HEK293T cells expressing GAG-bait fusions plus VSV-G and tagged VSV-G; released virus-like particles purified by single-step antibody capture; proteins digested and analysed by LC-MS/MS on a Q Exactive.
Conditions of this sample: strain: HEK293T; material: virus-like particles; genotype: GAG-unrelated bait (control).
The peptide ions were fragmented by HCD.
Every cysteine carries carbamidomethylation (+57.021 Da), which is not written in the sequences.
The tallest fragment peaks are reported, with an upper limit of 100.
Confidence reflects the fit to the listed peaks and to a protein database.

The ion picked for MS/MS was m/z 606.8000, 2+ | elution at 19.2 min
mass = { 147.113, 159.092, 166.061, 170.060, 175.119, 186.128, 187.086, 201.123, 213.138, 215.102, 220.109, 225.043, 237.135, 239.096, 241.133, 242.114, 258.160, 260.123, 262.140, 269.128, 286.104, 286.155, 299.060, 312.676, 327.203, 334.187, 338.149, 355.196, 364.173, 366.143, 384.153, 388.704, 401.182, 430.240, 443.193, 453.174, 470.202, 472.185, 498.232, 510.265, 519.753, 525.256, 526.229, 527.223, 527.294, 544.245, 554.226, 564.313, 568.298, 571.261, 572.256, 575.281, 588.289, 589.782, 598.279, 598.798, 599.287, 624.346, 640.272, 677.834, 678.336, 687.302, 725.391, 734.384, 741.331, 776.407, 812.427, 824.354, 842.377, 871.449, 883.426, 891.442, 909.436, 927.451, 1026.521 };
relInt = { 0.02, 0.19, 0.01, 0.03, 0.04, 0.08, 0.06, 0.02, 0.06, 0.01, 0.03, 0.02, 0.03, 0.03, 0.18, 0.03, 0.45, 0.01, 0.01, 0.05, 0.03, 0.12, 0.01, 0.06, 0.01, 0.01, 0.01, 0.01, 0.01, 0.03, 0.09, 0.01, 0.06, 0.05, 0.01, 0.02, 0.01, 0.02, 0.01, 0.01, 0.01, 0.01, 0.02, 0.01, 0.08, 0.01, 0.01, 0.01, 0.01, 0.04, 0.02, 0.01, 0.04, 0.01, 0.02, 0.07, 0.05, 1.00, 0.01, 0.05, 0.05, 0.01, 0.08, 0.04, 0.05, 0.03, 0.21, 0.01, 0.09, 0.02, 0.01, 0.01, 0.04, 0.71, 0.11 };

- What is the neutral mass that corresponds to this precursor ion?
  Applying (m/z − 1.00728) × 2 yields 1211.585 Da.

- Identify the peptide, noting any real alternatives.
  WVDSTPPPGTR (confidence 0.90)

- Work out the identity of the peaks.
  y6 (624.346); y9 (927.451); a2 (258.160); y8 (812.427); imm W (159.092); b2 (286.155); y10 (1026.521); y7 (725.391); y5 (527.294); b3 (401.182); y6++ (312.676); y4 (430.240); y9-H2O (909.436); y1 (175.119); b4-H2O (470.202); int(VD) (215.102); y5-NH3 (510.265)